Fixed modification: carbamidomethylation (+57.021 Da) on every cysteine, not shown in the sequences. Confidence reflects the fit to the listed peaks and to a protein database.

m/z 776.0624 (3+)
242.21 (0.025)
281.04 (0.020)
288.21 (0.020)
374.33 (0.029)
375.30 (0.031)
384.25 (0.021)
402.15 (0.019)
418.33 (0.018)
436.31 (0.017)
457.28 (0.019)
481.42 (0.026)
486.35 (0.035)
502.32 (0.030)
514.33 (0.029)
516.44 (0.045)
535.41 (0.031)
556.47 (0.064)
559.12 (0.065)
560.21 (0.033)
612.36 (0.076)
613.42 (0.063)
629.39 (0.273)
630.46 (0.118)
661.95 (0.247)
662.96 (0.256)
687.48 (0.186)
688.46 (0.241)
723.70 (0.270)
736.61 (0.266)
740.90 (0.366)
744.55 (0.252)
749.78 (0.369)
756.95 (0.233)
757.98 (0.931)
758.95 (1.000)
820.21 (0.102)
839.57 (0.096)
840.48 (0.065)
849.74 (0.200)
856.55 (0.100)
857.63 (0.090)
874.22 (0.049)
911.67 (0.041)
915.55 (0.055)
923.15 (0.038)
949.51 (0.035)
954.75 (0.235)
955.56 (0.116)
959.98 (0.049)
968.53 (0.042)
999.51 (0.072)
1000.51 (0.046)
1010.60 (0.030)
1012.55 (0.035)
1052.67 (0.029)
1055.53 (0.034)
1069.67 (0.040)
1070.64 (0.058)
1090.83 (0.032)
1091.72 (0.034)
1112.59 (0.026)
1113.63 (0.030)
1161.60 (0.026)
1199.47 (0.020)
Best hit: SLNSNIN(+0.98)INVNNNNIGQQQVK (confidence 0.55); SLNSNININVNNNN(+0.98)IGQQQVK (confidence 0.25); SLNSNININ(+0.98)VNNNNIGQQQVK (confidence 0.05); something else (confidence 0.15)
Protein match: SWI/SNF chromatin-remodeling complex subunit SWI1 (SWI1, P09547); Species: Saccharomyces cerevisiae
Labelled peaks for the leading candidate:
- y3, 374.33
- y4, 502.32
- y5, 630.46
- y6, 687.48
- y15++, 849.74
- b5, 516.44
- b6, 629.39
- b7, 744.55
- b10, 1070.64
- y9-H2O, 1010.60
- y17-NH3++, 954.75
- b4-H2O, 384.25
- b8-H2O, 839.57
- b10-H2O, 1052.67

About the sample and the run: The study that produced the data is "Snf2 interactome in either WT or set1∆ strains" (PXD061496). The sample material stems from Saccharomyces cerevisiae. The study asks whether the histone H3K4 methyltransferase complex SET1C/COMPASS interacts with and methylates the SWI/SNF remodeler subunit Snf2 in vivo. GFP-tagged Snf2 was affinity-purified with GFP nanobodies from wild-type and set1 deletion yeast strains (three biological replicates each, plus untagged controls), and co-purifying proteins and modifications were identified by LC-MS/MS. Conditions of this sample: material: Snf2-GFP affinity purification; extract: GFP nanobody pull-down, in-gel trypsin digest. The enzyme used for digestion was trypsin. The measurements were made on Orbitrap Fusion. MS2 resolution: low (0.5 m/z tolerance).